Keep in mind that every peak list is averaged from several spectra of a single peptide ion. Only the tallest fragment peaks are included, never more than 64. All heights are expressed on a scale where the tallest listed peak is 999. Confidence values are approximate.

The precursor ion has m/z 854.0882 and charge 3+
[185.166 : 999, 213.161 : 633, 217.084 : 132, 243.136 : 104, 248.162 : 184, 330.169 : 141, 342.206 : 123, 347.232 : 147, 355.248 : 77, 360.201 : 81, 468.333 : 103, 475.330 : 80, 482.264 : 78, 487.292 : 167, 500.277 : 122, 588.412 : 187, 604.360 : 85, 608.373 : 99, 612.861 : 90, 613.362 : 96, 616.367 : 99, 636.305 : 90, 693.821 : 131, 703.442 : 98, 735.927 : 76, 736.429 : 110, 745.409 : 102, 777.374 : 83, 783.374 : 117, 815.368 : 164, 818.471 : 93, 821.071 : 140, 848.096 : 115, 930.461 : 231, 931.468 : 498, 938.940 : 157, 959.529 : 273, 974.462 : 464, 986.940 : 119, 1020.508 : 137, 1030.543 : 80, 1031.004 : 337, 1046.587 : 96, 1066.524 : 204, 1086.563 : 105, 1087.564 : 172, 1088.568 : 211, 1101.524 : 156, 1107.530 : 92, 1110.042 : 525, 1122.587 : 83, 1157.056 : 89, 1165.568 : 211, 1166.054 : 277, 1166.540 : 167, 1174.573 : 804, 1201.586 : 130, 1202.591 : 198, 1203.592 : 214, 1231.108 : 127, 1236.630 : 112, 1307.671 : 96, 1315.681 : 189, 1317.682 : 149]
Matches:
- VLESAIANAEHNDGADIDDLKVTK and a sodium ion in place of a proton (+21.982 Da), position not fixed by the fragments, secure
From protein: Large ribosomal subunit protein uL22 (rplV, P61175); Location: 50-73; Species: Escherichia coli
Fragment annotation: 185.166 = a2; 213.161 = b2; 217.084 = internal ES; 243.136 = internal LE; 248.162 = y2; 330.169 = internal LES; 342.206 = b3; 347.232 = y3; 475.330 = y4; 482.264 = b5-18; 500.277 = b5; 588.412 = y5; 613.362 = b6; 636.305 = b12^2; 693.821 = b13^2; 703.442 = y6; 783.374 = y22^3; 815.368 = b16^2; 818.471 = y7; 821.071 = y23^3; 848.096 = precursor-18^3; 938.940 = y17^2; 974.462 = y18^2; 986.940 = b19^2; 1020.508 = b10; 1031.004 = y19^2; 1046.587 = y9; 1066.524 = y20^2; 1101.524 = y21-17^2; 1107.530 = b21^2; 1110.042 = y21^2; 1157.056 = b22^2; 1165.568 = y22-18^2; 1166.054 = y22-17^2; 1166.540 = y22-17^2 isotope; 1174.573 = y22^2; 1231.108 = y23^2

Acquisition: Sample origin: Escherichia coli. Fragmentation was done with HCD.